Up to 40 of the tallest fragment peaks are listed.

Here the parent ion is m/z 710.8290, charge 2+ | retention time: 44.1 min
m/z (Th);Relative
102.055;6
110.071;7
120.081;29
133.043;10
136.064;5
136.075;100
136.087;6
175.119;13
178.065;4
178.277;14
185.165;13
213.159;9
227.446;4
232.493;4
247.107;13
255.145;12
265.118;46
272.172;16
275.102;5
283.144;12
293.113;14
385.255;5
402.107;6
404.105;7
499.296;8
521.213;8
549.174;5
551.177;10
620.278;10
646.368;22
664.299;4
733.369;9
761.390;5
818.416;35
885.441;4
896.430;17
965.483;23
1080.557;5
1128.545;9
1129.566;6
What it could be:
1. EYYFGDFNLPR	almost certain, 99%
Modified residues: none | Chemical formula: C68H89N15O19 | Intensity explained: 64% | Bonds covered: 9 of 10 | Protein: Lupus La protein (SSB, P05455) | Location: 22-32 | Precursor neutral mass: 1419.643 Da | Termini: one end was not made by the enzyme
Annotation: a1 (102.055), F immonium (120.081), Y immonium (136.075), y1 (175.119), y2-NH3 (255.145), a2 (265.118), y2 (272.172), b2-H2O (275.102), b2 (293.113), y3 (385.255), y4 (499.296), y5 (646.368), y6 (761.390), y7 (818.416), y8 (965.483), y9 (1128.545)

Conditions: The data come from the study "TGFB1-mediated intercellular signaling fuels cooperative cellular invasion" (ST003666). The sample is from Homo sapiens. Experimental condition: material: conditioned medium; strain: follower subpopulation. Cleaved with trypsin. Spectra were acquired by HCD fragmentation; the instrument was Thermo Orbitrap Fusion Lumos Tribrid.